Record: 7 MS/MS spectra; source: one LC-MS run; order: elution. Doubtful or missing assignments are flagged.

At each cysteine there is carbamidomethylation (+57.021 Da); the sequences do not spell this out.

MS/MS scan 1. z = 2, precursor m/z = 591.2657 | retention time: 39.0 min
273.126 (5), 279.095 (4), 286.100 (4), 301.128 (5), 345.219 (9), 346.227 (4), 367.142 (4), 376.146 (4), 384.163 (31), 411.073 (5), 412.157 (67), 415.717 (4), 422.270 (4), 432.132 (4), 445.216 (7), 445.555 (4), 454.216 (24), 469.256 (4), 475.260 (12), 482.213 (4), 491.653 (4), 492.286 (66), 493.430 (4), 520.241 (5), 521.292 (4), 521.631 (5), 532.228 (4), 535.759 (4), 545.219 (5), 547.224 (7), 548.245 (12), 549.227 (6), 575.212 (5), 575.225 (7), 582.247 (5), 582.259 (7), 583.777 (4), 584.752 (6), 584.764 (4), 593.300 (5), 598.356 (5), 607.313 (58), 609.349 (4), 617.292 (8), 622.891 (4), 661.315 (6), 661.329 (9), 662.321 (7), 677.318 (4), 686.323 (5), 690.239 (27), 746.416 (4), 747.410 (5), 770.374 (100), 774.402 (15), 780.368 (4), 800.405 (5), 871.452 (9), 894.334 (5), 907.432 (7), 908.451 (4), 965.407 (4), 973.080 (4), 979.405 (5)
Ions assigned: 345.22: y3 | 492.29: y4 | 607.31: y5 | 770.37: y6 | 907.43: y7 | 454.22: y7 2+ | 535.76: y8 2+ | 412.16: b3 | 575.23: b4 | 690.24: b5 | 894.33: b7 | 475.26: y4-NH3 | 445.22: y7-H2O 2+ | 384.16: a3 | 547.22: a4 | 582.26: parent-H2O 2+ | 279.10: int YD | 301.13: int YH
Proposed peptides:
1) (pyro)-QYHYDFGLR | 0.99

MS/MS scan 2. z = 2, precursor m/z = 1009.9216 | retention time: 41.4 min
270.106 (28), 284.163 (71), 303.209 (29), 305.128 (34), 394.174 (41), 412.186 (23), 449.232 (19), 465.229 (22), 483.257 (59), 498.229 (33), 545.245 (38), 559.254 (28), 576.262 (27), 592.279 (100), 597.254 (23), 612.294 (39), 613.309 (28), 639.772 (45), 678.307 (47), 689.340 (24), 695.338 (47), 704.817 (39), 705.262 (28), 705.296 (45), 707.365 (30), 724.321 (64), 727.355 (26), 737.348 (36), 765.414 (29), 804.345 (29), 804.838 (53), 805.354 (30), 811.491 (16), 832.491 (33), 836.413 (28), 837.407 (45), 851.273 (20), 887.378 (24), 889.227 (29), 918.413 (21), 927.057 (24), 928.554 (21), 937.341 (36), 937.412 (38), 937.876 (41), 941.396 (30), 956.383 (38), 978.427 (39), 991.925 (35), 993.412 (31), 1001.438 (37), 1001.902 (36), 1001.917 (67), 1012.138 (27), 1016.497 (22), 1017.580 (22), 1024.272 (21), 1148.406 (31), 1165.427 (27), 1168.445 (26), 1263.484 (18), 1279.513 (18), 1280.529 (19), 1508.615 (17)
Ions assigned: 937.34: y7 | 1165.43: y9 | 639.77: y10 2+ | 1508.62: y12 | 804.35: y13 2+ | 412.19: b3 | 612.29: b5 | 1148.41: y9-NH3 | 394.17: b3-H2O | 836.41: b7-H2O | 1001.44: parent-NH3 2+
Proposed peptides:
1) FTYVTELNNDMEM(ox)MHK | 0.40
2) FTYVTELNNDMEMM(ox)HK | 0.35
3) FTYVTELNNDM(ox)EMMHK | 0.15
Same sequence; the site is what is uncertain.

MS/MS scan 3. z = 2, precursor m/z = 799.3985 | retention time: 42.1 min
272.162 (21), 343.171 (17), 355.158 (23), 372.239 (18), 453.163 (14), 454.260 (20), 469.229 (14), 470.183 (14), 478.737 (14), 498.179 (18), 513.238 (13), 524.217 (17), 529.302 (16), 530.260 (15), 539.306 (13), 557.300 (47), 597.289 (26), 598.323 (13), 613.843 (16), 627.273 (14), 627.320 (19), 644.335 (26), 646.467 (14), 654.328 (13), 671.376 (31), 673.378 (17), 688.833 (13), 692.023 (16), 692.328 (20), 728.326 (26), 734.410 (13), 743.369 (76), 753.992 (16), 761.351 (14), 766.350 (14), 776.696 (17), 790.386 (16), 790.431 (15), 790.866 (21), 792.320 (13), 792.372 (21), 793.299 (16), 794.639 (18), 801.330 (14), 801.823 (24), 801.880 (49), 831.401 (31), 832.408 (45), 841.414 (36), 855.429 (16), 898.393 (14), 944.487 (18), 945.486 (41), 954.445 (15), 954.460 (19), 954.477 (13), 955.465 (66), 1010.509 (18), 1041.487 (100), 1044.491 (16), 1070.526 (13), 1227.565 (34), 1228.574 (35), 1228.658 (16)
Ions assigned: 743.37: y6 | 954.48: y8 | 1041.49: y9 | 1227.57: y10 | 692.33: y12 2+ | 272.16: b3 | 557.30: b5 | 644.34: b6 | 855.43: b8 | 469.23: y8-NH3 2+ | 539.31: b5-H2O | 790.39: parent-H2O 2+ | 343.17: int GVW | 1228.57: y10 M+1
Proposed peptides:
1) TIGVWSPNPPICEK | 0.90

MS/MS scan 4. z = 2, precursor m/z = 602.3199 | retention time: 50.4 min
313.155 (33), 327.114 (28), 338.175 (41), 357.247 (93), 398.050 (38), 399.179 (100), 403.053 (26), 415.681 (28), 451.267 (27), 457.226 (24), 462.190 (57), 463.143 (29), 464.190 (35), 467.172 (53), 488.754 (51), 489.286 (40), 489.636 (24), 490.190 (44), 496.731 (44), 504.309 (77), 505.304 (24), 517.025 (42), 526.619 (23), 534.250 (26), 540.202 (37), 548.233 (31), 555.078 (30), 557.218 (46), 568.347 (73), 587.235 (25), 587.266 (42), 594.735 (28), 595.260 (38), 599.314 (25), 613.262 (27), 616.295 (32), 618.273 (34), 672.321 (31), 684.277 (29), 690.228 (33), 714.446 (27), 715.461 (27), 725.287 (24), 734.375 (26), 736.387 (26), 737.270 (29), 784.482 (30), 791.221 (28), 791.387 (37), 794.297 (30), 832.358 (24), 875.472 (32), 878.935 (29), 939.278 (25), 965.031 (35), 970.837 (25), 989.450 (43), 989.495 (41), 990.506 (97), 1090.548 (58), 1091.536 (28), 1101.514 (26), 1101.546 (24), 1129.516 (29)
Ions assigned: 357.25: y3 | 504.31: y4 | 714.45: y6 | 989.50: y8 | 1090.55: y9 | 490.19: b4
Proposed peptides:
1) ITDCIPFPIK | 0.90

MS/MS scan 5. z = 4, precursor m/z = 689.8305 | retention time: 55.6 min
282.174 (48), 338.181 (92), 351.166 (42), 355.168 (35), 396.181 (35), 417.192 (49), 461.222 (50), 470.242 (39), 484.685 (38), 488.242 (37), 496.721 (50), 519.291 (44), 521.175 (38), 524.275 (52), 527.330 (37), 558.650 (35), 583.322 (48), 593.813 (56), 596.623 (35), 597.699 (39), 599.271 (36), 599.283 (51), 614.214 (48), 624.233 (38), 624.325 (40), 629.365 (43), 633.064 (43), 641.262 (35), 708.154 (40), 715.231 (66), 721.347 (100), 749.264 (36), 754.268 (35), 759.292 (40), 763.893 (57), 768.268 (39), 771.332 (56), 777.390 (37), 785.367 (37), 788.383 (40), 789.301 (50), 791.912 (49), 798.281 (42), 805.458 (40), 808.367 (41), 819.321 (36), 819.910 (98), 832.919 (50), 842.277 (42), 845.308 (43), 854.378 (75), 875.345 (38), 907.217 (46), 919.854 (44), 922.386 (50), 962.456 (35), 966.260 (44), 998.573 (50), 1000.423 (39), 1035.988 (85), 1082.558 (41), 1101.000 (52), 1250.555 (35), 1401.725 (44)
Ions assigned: 338.18: y2 | 641.26: y5 | 854.38: y7 | 721.35: y12 2+ | 962.46: y17 2+ | 624.23: y5-NH3 | 599.27: y10-H2O 2+
Proposed peptides:
1) YSVPLCIDGNPVLLSHHNVMGDYR | 0.60
2) something else | 0.40

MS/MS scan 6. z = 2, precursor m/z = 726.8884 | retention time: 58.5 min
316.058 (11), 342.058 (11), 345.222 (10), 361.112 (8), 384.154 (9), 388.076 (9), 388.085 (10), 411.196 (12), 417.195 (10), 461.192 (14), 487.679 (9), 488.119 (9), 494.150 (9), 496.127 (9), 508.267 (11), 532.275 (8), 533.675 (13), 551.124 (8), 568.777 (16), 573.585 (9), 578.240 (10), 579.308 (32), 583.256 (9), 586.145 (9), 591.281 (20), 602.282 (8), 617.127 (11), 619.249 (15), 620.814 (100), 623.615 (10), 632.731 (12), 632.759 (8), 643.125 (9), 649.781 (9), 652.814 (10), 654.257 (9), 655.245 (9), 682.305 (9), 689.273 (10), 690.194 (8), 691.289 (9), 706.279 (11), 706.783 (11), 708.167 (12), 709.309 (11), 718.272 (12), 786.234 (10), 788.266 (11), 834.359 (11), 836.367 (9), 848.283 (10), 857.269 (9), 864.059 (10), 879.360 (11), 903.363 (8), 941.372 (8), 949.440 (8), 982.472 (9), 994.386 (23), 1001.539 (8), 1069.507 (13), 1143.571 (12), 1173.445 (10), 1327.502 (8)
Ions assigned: 591.28: y5 | 834.36: y8 | 1143.57: y11 | 620.81: y12 2+
Proposed peptides:
1) VIPPVLGADPFGDR | 0.90

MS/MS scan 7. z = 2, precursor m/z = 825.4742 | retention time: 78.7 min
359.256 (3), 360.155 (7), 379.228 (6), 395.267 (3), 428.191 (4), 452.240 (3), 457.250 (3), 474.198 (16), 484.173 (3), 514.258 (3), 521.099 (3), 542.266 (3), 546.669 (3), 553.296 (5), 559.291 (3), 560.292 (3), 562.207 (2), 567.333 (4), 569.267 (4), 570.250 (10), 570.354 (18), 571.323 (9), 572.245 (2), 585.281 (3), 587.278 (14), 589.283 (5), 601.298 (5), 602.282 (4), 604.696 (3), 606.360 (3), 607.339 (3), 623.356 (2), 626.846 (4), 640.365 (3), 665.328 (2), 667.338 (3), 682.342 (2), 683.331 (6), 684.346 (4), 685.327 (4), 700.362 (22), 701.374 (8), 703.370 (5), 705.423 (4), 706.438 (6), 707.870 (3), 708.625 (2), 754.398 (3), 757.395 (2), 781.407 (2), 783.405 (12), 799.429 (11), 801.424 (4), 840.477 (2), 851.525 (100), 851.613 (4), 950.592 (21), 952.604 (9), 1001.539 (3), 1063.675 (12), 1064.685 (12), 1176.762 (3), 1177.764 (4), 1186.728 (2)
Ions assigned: 570.35: y5 | 851.53: y8 | 950.59: y9 | 1063.68: y10 | 1176.76: y11 | 360.16: b3 | 474.20: b4 | 587.28: b5 | 700.36: b6 | 799.43: b7 | 569.27: b5-H2O | 570.25: b5-NH3 | 683.33: b6-NH3 | 379.23: int PALP | 1064.69: y10 M+1 | 1177.76: y11 M+1
Proposed peptides:
1) EVMNLLVPALPNLVK | 0.90

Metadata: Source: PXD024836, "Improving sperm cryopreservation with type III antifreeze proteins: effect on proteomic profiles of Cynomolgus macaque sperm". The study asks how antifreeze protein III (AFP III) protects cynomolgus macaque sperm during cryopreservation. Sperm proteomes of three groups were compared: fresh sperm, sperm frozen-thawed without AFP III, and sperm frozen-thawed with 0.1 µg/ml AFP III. The sample: organism: Macaca fascicularis; material: sperm. Enzyme used for proteolysis: trypsin. The measurements were made on timsTOF Pro.